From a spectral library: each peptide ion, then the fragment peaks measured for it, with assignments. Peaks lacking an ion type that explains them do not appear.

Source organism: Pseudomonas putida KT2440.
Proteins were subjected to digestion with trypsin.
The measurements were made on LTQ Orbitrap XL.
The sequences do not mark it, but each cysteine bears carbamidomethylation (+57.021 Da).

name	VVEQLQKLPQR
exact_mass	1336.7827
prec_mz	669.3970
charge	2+
n;Mass;height;label
1;171.1488;58;a2
2;175.1183;53;y1
3;199.1440;40;b2
4;258.1071;6;internal-EQ
5;400.2293;100;y3
6;456.2461;6;b4
7;513.3116;37;y4
8;570.3270;49;y9(2+)
9;619.8646;15;y10(2+)
10;641.4070;23;y5
11;769.4656;51;y6
12;882.5388;23;y7
13;938.5730;6;b8
14;1139.6445;34;y9
$$$$
ID confidence: 99%

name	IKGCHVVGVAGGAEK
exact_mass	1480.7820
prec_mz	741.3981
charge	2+
n;Mass;height;label
1;129.1026;100;y1-H2O
2;130.0864;4;y1-NH3
3;147.1132;26;y1
4;242.1871;8;b2
5;532.2789;7;y6
6;568.3060;8;b12(2+)
7;596.3007;8;b5
8;620.8104;50;y13(2+)
9;684.8524;53;y14(2+)
10;688.3611;39;y8
11;695.3674;3;b6
12;787.4321;66;y9
13;794.4326;4;b7
14;1240.5970;8;y13
$$$$
ID confidence: 99%